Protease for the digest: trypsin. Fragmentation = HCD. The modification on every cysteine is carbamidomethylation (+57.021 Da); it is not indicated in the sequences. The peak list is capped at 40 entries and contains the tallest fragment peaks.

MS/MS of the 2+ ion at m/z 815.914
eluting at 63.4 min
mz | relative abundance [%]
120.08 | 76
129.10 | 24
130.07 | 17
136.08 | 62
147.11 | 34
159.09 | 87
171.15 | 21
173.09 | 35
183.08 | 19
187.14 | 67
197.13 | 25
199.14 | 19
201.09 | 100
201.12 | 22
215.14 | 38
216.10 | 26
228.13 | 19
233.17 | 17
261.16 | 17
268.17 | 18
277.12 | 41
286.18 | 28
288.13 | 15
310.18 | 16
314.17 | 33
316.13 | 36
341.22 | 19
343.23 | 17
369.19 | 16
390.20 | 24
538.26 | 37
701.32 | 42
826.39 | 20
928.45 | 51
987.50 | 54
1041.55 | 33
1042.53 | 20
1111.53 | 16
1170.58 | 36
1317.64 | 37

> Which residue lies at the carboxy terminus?
Lysine, written K.

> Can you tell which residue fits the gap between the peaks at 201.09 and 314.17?
The step is 113.08; leucine or isoleucine (L/I) has residue mass 113.08 and matches it.

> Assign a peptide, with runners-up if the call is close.
EAIFELNLYNNYK
Est. probability: 99%

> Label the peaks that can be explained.
imm F 120.08
y1-H2O 129.10
imm Y 136.08
y1 147.11
a2 173.09
b2-H2O 183.08
b2 201.09
int LN 228.13
int IF-CO 233.17
int IF 261.16
int FE 277.12
a3 286.18
y2 310.18
b3 314.17
int LNL 341.22
int IFE 390.20
y4 538.26
y5 701.32
y7 928.45
y8 1041.55
y9 1170.58
y10 1317.64

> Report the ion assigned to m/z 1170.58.
mz=1170.58; ion=y9; description=the last 9 residues (ELNLYNNYK), charge 1+

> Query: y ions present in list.
y1, y2, y4, y5, y7, y8, y9 and y10.

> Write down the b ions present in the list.
b2 and b3.